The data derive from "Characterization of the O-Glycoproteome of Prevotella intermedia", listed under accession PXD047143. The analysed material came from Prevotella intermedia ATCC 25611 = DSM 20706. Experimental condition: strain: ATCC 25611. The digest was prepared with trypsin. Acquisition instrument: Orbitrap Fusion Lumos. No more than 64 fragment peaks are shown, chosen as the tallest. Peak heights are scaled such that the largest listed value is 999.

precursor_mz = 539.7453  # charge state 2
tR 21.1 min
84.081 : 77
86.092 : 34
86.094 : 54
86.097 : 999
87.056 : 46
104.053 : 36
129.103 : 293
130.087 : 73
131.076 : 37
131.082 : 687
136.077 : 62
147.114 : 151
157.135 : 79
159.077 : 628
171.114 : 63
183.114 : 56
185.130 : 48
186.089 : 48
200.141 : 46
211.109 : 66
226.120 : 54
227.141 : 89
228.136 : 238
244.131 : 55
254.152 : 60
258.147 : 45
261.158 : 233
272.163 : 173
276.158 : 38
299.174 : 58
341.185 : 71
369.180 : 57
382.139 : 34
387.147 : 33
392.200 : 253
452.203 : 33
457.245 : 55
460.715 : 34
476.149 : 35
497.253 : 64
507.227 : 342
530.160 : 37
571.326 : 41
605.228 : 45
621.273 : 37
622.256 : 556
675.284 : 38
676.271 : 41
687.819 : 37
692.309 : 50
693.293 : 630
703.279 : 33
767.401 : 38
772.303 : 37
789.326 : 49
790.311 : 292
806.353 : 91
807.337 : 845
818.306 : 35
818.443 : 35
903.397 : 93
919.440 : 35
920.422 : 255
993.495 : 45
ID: SALNAN(deam)DMNK, 99%
Molecular formula: C42H71N13O18S
Calculated mass: 1077.4761 Da
Precursor error: -0.0 ppm
Bonds covered: 8 of 9
Neutral mass: 1077.476 Da
Stretches of unproven order: S1-A2
Fragment assignments:
84.081 : 77 (immonium K-NH3)
86.092 : 34 (none)
86.094 : 54 (none)
86.097 : 999 (immonium L/I)
87.056 : 46 (immonium N)
104.053 : 36 (immonium M)
129.103 : 293 (y1-H2O)
130.087 : 73 (y1-NH3)
131.076 : 37 (none)
131.082 : 687 (a2)
136.077 : 62 (none)
147.114 : 151 (y1)
157.135 : 79 (int. AL-CO)
159.077 : 628 (b2)
171.114 : 63 (none)
183.114 : 56 (none)
185.130 : 48 (int. AL)
186.089 : 48 (int. NA)
200.141 : 46 (int. LN-CO)
211.109 : 66 (none)
226.120 : 54 (none)
227.141 : 89 (none)
228.136 : 238 (int. LN)
244.131 : 55 (y2-NH3)
254.152 : 60 (b3-H2O)
258.147 : 45 (none)
261.158 : 233 (y2)
272.163 : 173 (b3)
276.158 : 38 (none)
299.174 : 58 (int. ALN)
341.185 : 71 (none)
369.180 : 57 (b4-NH3)
382.139 : 34 (none)
387.147 : 33 (none)
392.200 : 253 (y3)
452.203 : 33 (y8-NH3++)
457.245 : 55 (b5)
460.715 : 34 (y8++)
476.149 : 35 (int. N(deam)DMN)
497.253 : 64 (none)
507.227 : 342 (y4)
530.160 : 37 (none)
571.326 : 41 (none)
605.228 : 45 (y5-NH3)
621.273 : 37 (none)
622.256 : 556 (y5)
675.284 : 38 (y6-H2O)
676.271 : 41 (y6-NH3)
687.819 : 37 (none)
692.309 : 50 (none)
693.293 : 630 (y6)
703.279 : 33 (none)
767.401 : 38 (none)
772.303 : 37 (none)
789.326 : 49 (y7-H2O)
790.311 : 292 (y7-NH3)
806.353 : 91 (none)
807.337 : 845 (y7)
818.306 : 35 (none)
818.443 : 35 (none)
903.397 : 93 (y8-NH3)
919.440 : 35 (none)
920.422 : 255 (y8)
993.495 : 45 (none)